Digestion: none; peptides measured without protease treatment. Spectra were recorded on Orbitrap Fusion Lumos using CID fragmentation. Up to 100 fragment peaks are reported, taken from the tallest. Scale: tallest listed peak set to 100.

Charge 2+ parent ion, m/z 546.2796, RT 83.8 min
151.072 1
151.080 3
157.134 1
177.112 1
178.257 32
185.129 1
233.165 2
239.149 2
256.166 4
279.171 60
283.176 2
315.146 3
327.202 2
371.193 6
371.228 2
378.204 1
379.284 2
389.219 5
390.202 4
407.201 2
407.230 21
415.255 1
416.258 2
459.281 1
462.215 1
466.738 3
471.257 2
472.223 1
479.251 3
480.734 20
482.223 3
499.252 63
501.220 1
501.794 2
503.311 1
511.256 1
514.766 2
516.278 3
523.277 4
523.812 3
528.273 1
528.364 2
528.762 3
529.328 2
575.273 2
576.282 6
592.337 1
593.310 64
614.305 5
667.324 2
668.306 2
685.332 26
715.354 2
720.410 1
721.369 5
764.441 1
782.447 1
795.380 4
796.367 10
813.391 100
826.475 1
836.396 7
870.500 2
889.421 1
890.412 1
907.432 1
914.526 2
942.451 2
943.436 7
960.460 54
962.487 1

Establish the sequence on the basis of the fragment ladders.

The precursor is at m/z 546.2796, its charge is 2+, and its neutral mass is 1090.545 Da.

The y series goes from the C-terminus, and its starting value is water plus a proton (19.018):
y2 279.171: +260.153 = a gap, perhaps F + L/I
y3 407.230: +128.059 = Q
y4 593.310: +186.080 = W
y5 721.369: +128.059 = Q
y6 836.396: +115.027 = D
y7 907.432: +71.036 = A
Difference between MH+ and the last y ion: 184.12 = a gap, perhaps A + L/I

Start at 1.007 (a proton) and follow the b series from the N-terminus:
b2 185.129: +184.122 = a gap, perhaps A + L/I
b3 256.166: +71.037 = A
b4 371.193: +115.027 = D
b5 499.252: +128.059 = Q
b6 685.332: +186.080 = W
b7 813.391: +128.059 = Q
b8 960.460: +147.069 = F
From the last b ion up to MH+ less water: 113.08 = L/I

These singly charged ions give only part of the sequence: [gap 184.122]ADQWQFL. L = Leu or Ile.

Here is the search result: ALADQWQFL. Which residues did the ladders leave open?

AL weighs 184.121, for the gap of 184.122.
Whole peptide: calculated 1090.545 Da, measured 1090.545.

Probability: 99%
Fragment matches: {"y2": 279.171, "y3": 407.230, "y4": 593.310, "y5": 721.369, "y6": 836.396, "y7": 907.432, "b2": 185.129, "b3": 256.166, "b4": 371.193, "b5": 499.252, "b6": 685.332, "b7": 813.391, "b8": 960.460, "y3-H2O": 389.219, "y3-NH3": 390.202, "y4-NH3": 576.282, "y7-H2O": 889.421, "y7-NH3": 890.412, "b5-NH3": 482.223, "b6-H2O": 667.324, "b6-NH3": 668.306, "b7-H2O": 795.380, "b7-NH3": 796.367, "b8-H2O": 942.451, "b8-NH3": 943.436, "a2": 157.134, "a5": 471.257, "internal QW": 315.146, "internal WQF": 462.215}